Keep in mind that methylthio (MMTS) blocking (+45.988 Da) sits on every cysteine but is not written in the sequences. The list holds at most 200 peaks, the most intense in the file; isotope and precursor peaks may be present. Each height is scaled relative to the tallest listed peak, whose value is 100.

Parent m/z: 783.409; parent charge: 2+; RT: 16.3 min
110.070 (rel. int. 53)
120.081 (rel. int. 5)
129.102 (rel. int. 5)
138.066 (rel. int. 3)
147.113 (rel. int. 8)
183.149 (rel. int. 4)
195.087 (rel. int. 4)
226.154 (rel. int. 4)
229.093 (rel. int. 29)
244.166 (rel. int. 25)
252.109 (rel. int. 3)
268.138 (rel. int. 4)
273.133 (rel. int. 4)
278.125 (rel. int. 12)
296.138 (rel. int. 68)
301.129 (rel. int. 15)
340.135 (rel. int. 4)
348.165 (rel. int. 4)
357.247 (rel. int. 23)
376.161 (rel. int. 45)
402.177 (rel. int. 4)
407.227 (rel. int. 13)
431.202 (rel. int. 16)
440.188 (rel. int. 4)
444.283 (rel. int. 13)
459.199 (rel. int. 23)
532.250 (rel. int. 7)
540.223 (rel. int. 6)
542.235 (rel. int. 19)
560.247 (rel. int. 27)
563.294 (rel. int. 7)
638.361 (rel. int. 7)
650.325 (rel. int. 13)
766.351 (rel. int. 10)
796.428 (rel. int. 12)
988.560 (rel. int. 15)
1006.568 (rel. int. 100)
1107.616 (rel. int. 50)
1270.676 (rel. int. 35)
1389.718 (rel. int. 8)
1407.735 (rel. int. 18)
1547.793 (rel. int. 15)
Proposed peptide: TGHYTPISAGHSPLK [confident, 98%]
Chemical formula: C70H108N20O21
Calculated mass: 1564.7998 Da
Backbone bonds with an ion: 9 of 14
Observed mass: 1564.803 Da
Order taken from the database: T1-G2, P6-I7, S8-A9, G10-H11, P13-L14
Explained peaks:
ion	m/z
H immonium	110.070
y1-18	129.102
y1	147.113
int. GH	195.087
a3	268.138
int. HY-28	273.133
b3-18	278.125
b3	296.138
int. HY	301.129
y3	357.247
int. HYT	402.177
a4	431.202
y4	444.283
b4	459.199
a5	532.250
b5-18	542.235
b5	560.247
int. PISAGH	563.294
y6	638.361
y8	796.428
y10-18	988.560
y10	1006.568
y11	1107.616
y12	1270.676
y13-18	1389.718
y13	1407.735

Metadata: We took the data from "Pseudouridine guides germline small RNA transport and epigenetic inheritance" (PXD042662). Biological source: Arabidopsis thaliana. Experimental condition: extract: anti-GFP immunoprecipitation. The digest was prepared with trypsin. Measurements were performed with Orbitrap Exploris 480 as the instrument.